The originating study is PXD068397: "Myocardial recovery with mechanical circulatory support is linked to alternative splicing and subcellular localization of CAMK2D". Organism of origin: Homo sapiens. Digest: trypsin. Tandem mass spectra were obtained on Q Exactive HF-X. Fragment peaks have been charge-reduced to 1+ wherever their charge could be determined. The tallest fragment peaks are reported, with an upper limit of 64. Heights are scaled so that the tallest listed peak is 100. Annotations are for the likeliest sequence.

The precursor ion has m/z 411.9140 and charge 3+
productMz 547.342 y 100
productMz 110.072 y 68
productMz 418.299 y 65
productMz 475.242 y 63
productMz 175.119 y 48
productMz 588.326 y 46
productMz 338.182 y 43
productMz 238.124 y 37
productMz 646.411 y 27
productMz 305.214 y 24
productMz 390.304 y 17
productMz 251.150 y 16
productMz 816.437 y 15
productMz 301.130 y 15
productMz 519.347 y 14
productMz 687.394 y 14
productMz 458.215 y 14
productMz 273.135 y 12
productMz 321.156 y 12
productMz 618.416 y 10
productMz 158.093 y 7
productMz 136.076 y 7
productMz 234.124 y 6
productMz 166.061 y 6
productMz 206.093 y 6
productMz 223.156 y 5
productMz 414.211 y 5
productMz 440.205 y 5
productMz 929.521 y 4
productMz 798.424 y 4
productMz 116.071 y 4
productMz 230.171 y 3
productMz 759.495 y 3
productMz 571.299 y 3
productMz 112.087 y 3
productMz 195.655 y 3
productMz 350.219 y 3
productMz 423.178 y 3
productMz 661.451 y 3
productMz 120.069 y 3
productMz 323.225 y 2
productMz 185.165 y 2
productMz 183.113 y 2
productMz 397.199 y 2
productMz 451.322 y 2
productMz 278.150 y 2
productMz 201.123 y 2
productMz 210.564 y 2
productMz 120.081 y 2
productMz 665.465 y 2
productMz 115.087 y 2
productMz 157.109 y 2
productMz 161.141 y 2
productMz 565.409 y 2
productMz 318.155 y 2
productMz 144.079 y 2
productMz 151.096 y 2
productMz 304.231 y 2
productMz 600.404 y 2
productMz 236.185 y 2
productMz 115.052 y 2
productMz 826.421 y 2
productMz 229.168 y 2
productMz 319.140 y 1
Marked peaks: y1 +R (175.119), y2 +Y (338.182), y3 +H (475.242), y3^2+ (238.124), y4 +L (588.326), y5 +V (687.394), y6 +E (816.437), b1 +[TMTpro]-L (418.299), b2 +E (547.342), b3 +V (646.411), b4 +L (759.495), y1-H2O (157.109), y1-NH3 (158.093), y2-NH3 (321.156), y3-NH3 (458.215), y4-NH3 (571.299), y6-H2O (798.424), a1 (390.304), a2 (519.347), a3 (618.416), LH-CO internal (223.156), LH internal (251.150), HY-CO internal (273.135), HY internal (301.130), VLH internal (350.219), LHY internal (414.211), H immonium (110.072), R-NH3 immonium (112.087), Y immonium (136.076), cleaved tag (305.214)
Call: [TMTpro]-LEVLHYR
Est. probability: 99%
PTMs: a TMTpro tag on the N-terminus
Theoretical neutral mass: 1232.7202 Da
Share of listed intensity explained: 89%
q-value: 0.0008
Observed mass: 1232.720 Da
Order not fixed by the main ion series: none